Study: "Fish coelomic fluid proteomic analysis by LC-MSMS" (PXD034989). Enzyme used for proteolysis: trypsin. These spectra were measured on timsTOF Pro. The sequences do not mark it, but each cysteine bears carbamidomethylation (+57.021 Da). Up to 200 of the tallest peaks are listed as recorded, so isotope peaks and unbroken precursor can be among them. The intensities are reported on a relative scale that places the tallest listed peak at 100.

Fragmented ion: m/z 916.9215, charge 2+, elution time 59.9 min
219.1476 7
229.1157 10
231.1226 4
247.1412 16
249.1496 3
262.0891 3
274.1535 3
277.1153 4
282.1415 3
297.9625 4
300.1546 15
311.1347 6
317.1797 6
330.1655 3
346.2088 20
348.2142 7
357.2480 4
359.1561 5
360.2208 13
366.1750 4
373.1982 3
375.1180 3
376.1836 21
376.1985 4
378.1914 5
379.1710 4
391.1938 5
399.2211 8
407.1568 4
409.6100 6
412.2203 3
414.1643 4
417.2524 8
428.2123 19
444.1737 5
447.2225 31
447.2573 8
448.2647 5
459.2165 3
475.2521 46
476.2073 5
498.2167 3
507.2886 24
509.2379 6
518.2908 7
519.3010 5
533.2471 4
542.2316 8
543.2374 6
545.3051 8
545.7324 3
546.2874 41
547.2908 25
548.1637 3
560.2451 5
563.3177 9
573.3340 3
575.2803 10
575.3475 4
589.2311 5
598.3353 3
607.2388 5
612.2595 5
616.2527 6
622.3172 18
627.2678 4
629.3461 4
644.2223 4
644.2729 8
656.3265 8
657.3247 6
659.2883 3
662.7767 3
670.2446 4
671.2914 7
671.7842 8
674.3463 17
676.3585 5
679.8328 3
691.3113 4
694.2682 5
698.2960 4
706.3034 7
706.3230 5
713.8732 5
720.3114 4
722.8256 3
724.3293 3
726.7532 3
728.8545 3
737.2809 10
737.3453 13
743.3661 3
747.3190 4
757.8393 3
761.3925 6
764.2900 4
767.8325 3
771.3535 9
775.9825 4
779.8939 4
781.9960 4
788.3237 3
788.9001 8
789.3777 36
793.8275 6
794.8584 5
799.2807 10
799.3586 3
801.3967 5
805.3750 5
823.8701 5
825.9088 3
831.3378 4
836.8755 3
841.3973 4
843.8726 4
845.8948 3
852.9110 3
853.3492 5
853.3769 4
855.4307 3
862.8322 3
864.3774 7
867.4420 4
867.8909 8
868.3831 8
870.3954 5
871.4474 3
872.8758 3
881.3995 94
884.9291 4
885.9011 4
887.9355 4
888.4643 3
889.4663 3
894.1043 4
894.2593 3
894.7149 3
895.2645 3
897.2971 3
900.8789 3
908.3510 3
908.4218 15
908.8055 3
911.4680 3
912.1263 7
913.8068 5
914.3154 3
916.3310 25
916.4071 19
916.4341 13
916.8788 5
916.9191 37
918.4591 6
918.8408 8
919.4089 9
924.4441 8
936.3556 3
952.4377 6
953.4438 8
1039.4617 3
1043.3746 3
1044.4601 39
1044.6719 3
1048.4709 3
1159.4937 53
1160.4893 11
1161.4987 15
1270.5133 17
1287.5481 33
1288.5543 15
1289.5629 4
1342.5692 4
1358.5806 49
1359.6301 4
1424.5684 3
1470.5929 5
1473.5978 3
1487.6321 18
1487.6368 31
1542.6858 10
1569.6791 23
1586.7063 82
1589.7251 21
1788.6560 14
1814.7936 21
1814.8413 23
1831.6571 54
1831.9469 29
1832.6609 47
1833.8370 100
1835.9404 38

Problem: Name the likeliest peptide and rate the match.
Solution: {"VFVEAQDYSGDDFNVK": "99%"}

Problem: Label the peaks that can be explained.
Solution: 360.2208: y3; 507.2886: y4; 622.3172: y5; 737.3453: y6; 881.3995: y8; 1044.4601: y9; 1159.4937: y10; 1287.5481: y11; 644.2729: y11++; 1358.5806: y12; 1487.6321: y13; 1586.7063: y14; 247.1412: b2; 346.2088: b3; 475.2521: b4; 546.2874: b5; 674.3463: b6; 789.3777: b7; 952.4377: b8; 1039.4617: b9; 1473.5978: b13; 720.3114: y6-NH3; 864.3774: y8-NH3; 1270.5133: y11-NH3; 671.2914: y12-NH3++; 1470.5929: y13-NH3; 656.3265: b6-H2O; 771.3535: b7-H2O; 1569.6791: b14-H2O; 219.1476: a2; 447.2573: a4; 924.4441: a8; 908.4218: p-NH3++; 916.9191: p++; 229.1157: int. VE; 282.1415: int. VEA-H2O; 300.1546: int. VEA; 376.1836: int. FVE; 407.1568: int. QDY; 428.2123: int. VEAQ; 444.1737: int. EAQD; 447.2225: int. FVEA; 448.2647: a4 13C; 547.2908: b5 13C; 657.3247: b6-H2O 13C; 1160.4893: y10 13C; 1161.4987: y10 13C2; 1288.5543: y11 13C; 1289.5629: y11 13C2

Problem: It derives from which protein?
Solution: Complement C3 (GSONMT00020946001, A0A060XVF4, Oncorhynchus mykiss), residues 36 to 51; the same sequence is also encoded elsewhere (other genes: 1).

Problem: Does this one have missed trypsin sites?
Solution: None present.